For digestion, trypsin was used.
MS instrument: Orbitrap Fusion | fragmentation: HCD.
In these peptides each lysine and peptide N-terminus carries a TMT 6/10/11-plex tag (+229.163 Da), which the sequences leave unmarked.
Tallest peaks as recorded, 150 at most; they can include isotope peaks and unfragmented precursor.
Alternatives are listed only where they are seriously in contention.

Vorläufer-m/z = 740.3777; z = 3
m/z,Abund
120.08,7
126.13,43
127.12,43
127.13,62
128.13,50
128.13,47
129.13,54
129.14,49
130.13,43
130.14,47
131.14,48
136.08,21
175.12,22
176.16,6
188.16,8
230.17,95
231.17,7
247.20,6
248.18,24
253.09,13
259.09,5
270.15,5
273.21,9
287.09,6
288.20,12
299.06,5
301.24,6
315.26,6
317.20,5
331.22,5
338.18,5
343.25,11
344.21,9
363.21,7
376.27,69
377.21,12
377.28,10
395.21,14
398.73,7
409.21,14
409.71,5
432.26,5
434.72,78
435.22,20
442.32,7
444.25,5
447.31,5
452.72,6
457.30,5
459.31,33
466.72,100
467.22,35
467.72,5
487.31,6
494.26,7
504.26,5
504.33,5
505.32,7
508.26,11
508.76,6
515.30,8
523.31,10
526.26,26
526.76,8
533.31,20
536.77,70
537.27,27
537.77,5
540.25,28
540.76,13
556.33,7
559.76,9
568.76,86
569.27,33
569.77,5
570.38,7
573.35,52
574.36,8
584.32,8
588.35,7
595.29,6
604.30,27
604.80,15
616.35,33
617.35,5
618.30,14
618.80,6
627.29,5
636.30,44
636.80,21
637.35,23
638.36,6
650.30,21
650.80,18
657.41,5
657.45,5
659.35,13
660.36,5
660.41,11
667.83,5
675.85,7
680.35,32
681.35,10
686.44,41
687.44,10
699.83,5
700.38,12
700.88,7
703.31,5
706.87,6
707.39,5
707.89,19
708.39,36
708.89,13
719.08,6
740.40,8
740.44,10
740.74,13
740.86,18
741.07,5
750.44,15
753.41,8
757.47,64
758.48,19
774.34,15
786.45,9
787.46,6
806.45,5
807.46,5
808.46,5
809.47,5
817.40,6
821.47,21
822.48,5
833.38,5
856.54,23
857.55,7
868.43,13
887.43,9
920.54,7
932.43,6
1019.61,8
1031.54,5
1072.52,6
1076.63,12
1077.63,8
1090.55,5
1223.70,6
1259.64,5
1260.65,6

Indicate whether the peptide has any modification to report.
Yep: oxidation on M4 and oxidation on M14.

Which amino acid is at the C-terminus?
Lysine (K).

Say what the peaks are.
120.08 [Imm-F]; 126.13 [reporter]; 127.12 [reporter]; 127.13 [reporter]; 128.13 [reporter]; 128.13 [reporter]; 129.13 [reporter]; 129.14 [reporter]; 130.13 [reporter]; 130.14 [reporter]; 131.14 [reporter]; 136.08 [Imm-Y]; 230.17 [intact tag]; 231.17 [intact tag iso1]; 331.22 [b1]; 376.27 [y1]; 377.28 [y1 iso1]; 409.21 [b5++]; 409.71 [b5++ iso1]; 432.26 [b2]; 459.31 [y2-CH4SO]; 466.72 [b6++]; 467.22 [b6++ iso1]; 467.72 [b6++ iso2]; 505.32 [a3]; 515.30 [b3-H2O]; 523.31 [y2]; 533.31 [b3]; 540.25 [b7++]; 540.76 [b7++ iso1]; 559.76 [b8-H2O++]; 568.76 [b8++]; 569.27 [b8++ iso1]; 569.77 [b8++ iso2]; 573.35 [y3-CH4SO]; 574.36 [y3-CH4SO iso1]; 616.35 [b4-CH4SO]; 617.35 [b4-CH4SO iso1]; 637.35 [y3]; 638.36 [y3 iso1]; 650.30 [b9++]; 650.80 [b9++ iso1]; 680.35 [b4]; 681.35 [b4 iso1]; 686.44 [y4-CH4SO]; 687.44 [y4-CH4SO iso1]; 699.83 [b10++]; 750.44 [y4]; 753.41 [b5-CH4SO]; 757.47 [y5-CH4SO]; 758.48 [y5-CH4SO iso1]; 817.40 [b5]; 821.47 [y5]; 822.48 [y5 iso1]; 856.54 [y6-CH4SO]; 857.55 [y6-CH4SO iso1]; 868.43 [b6-CH4SO]; 920.54 [y6]; 932.43 [b6]; 1019.61 [y7-CH4SO]; 1072.52 [b8-CH4SO]; 1076.63 [y8-CH4SO]; 1077.63 [y8-CH4SO iso1]; 1223.70 [y9-CH4SO]

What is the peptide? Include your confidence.
TTTM(+15.99)HDFGYVALNM(+15.99)K - near certain, 99%

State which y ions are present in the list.
y1, y2, y3, y4, y5 and y6.

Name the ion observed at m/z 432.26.
m/z 432.26 is labelled b2, which refers to the first 2 residues (TT), charge 1+.

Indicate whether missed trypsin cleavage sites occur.
None.